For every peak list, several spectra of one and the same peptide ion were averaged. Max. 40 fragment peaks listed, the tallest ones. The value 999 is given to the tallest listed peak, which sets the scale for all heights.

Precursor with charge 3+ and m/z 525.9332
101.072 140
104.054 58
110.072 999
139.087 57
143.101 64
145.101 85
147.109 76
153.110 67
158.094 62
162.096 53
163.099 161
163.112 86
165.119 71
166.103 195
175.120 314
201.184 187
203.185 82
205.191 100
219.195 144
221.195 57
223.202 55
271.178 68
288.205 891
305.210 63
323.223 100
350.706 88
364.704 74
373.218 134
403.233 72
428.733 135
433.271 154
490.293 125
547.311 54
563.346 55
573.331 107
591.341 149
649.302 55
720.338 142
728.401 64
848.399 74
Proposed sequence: [+304.2054]-QGTHQAMDDIR (99%)
Modified residues: an iTRAQ 8-plex tag on the N-terminus
Calculated mass: 1574.7778 Da
Explained intensity: 66%
Organism: Escherichia coli
Residues whose order the peaks leave open: M7-D8
Matched peaks:
101.072 140 imm Q
104.054 58 imm M
110.072 999 imm H
139.087 57 unassigned
143.101 64 unassigned
145.101 85 unassigned
147.109 76 unassigned
153.110 67 unassigned
158.094 62 y1-NH3
162.096 53 unassigned
163.099 161 unassigned
163.112 86 unassigned
165.119 71 unassigned
166.103 195 unassigned
175.120 314 y1
201.184 187 unassigned
203.185 82 unassigned
205.191 100 unassigned
219.195 144 unassigned
221.195 57 unassigned
223.202 55 unassigned
271.178 68 y2-NH3
288.205 891 y2
305.210 63 intact tag
323.223 100 unassigned
350.706 88 unassigned
364.704 74 b4^2
373.218 134 unassigned
403.233 72 y3
428.733 135 b5^2
433.271 154 b1
490.293 125 b2
547.311 54 unassigned
563.346 55 a3
573.331 107 b3-H2O
591.341 149 b3
649.302 55 y5
720.338 142 y6
728.401 64 b4
848.399 74 y7

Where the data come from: The sample material stems from Escherichia coli. How were the ions fragmented? By HCD.